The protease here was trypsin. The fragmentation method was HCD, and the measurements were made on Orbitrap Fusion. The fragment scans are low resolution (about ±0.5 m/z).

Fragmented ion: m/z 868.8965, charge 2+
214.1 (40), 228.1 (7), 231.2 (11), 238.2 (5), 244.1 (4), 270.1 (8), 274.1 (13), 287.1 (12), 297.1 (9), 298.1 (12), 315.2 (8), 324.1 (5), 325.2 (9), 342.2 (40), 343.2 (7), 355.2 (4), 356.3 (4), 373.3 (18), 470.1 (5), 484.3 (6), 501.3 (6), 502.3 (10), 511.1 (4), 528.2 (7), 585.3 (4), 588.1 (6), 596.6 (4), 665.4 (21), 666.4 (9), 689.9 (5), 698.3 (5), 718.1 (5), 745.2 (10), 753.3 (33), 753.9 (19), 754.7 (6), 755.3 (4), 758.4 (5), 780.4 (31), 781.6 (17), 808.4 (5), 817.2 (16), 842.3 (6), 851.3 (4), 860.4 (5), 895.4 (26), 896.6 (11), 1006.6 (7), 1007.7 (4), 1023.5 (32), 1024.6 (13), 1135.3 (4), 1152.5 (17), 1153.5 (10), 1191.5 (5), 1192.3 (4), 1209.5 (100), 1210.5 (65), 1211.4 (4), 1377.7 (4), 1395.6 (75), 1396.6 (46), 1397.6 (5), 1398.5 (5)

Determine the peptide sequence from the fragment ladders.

For precursor m/z 868.8965 and charge 2+: neutral mass 1735.778 Da.

Reading the y ions from the C-terminus, with water plus a proton (19.018) as the start:
y2 274.1: +255.1 = a mass that would fit R + V
y3 373.3: +99.2 = V
y4 502.3: +129.0 = E
y5 665.4: +163.1 = Y
y6 780.4: +115.0 = D
y7 895.4: +115.0 = D
y8 1023.5: +128.1 = K/Q
y9 1152.5: +129.0 = E
y10 1209.5: +57.0 = G
y11 1395.6: +186.1 = W
Last y ion to MH+: 341.2 = a stretch that the mass alone does not identify

The b ions, taken from the N-terminus, build up from a proton (1.007):
b2 214.1: +213.1 = a mass that would fit G + R, or N + V
b3 342.2: +128.1 = K/Q
b4 528.2: +186.0 = W
b5 585.3: +57.1 = G
b7 842.3: +257.0 = a mass that would fit A + W, or E + K/Q, or R + T

The steps fix {213.1}(K/Q)WGE(K/Q)DDYEV{255.1}, where a mass stands for residues that they leave open.

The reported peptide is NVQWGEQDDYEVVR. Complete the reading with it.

Gap 213.1 -> NV (213.111)
Gap 255.1 -> VR (255.170)
Its calculated mass is 1735.780 Da, and the precursor gives 1735.778.

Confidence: very strong
Matched peaks: {"214.1": "b2", "274.1": "y2", "324.1": "b3-H2O", "325.2": "b3-NH3", "342.2": "b3", "355.2": "y3-H2O", "356.3": "y3-NH3", "373.3": "y3", "484.3": "y4-H2O", "502.3": "y4", "511.1": "b4-NH3", "528.2": "b4", "585.3": "b5", "665.4": "y5", "666.4": "y5 iso1", "698.3": "y11²⁺", "753.3": "y12-H2O²⁺", "780.4": "y6", "842.3": "b7", "895.4": "y7", "896.6": "y7 iso1", "1023.5": "y8", "1024.6": "y8 iso1", "1152.5": "y9", "1153.5": "y9 iso1", "1191.5": "y10-H2O", "1192.3": "y10-H2O iso1", "1209.5": "y10", "1210.5": "y10 iso1", "1377.7": "y11-H2O", "1395.6": "y11", "1396.6": "y11 iso1"}